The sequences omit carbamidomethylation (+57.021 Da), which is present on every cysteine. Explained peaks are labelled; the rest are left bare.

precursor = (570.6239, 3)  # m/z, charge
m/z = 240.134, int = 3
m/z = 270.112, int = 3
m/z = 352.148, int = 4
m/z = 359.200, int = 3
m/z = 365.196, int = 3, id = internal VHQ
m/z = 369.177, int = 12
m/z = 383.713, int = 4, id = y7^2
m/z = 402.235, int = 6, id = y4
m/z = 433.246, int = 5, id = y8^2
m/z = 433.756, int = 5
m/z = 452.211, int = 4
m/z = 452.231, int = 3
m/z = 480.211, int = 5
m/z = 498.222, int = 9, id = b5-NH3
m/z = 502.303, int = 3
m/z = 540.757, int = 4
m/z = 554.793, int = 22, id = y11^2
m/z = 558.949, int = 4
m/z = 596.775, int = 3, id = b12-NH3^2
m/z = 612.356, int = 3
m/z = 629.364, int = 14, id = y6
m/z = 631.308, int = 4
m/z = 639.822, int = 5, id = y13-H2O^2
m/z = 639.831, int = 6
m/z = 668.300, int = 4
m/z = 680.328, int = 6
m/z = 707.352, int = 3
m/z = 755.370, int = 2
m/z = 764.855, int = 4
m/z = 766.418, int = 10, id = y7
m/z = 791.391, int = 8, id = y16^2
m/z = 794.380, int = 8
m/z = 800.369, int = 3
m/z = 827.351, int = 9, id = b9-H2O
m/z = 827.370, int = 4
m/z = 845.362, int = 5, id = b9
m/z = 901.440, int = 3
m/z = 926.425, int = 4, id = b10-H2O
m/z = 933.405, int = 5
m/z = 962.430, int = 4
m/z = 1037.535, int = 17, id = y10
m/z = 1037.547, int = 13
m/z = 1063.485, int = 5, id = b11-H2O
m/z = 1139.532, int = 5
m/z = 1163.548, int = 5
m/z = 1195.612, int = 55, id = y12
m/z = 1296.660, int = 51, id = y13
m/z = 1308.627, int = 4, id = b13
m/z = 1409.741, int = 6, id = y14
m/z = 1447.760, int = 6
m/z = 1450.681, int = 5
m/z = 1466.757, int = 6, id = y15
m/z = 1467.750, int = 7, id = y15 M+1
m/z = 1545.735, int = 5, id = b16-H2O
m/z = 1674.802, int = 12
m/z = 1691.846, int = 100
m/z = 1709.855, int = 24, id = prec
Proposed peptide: QN[Deamidated]GLTSAGDVHQVSPAK
Conf.: 0.95
Modified residues: deamidation on N2
Stretches of unproven order: G8-D9, Q12-V13, S14-K17

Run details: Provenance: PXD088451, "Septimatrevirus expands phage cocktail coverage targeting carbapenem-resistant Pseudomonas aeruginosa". Septimatrevirus and Pbunavirus phages were isolated and characterized for host range against carbapenem-resistant Pseudomonas aeruginosa, cytotoxicity and cocktail stability. Proteomics was used to characterize a purified phage preparation (virion proteins); a single run is deposited. Proteins extracted in SDT buffer at 95°C, FASP digestion with trypsin, peptides extracted with formic acid/acetonitrile into PEG-preloaded vials; nanoLC (RSLC, 2-column, 108 min) DDA on timsTOF HT. Protease used: trypsin. Tandem mass spectra were obtained on timsTOF HT.